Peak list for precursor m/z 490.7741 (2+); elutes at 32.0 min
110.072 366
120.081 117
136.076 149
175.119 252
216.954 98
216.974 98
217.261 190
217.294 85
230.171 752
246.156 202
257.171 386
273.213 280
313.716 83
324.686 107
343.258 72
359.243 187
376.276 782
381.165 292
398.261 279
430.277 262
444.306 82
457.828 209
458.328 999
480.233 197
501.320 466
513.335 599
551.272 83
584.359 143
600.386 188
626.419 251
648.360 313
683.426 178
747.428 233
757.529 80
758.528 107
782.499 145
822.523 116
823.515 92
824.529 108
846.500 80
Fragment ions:
175.119 → y_1
246.156 → y_2
359.243 → y_3
430.277 → y_4
501.320 → y_5
600.386 → y_6
381.165 → b_1
480.233 → b_2
551.272 → b_3
230.171 → intact tag
Candidate peptides: {"(tmt)-C(triox)VAALAR": "90%"}
Mods: a TMT 6/10/11-plex tag on the N-terminus and trioxidation on C1
Formula: C37[13C]4H74N11[15N]O13S
Monoisotopic mass: 979.5324 Da
Precursor error: +1.3 ppm
Explained intensity: 30%
Bond coverage: 6 of 6
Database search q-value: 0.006
Protein: Cytosolic acyl coenzyme A thioester hydrolase (Acot7, Q64559)
Residues: 101-107
Organism: Rattus norvegicus
Neutral mass: 979.534 Da
Stretches of unproven order: none

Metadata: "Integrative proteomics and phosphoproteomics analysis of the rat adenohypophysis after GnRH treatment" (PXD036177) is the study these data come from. In terms of species, the sample is from Rattus norvegicus. Conditions of this sample: material: adenohypophysis; multiplexed conditions: negative control and GnRH (gonadorelin) treated. Proteolysis was carried out with trypsin. Instrument = Q Exactive HF; fragmentation = HCD.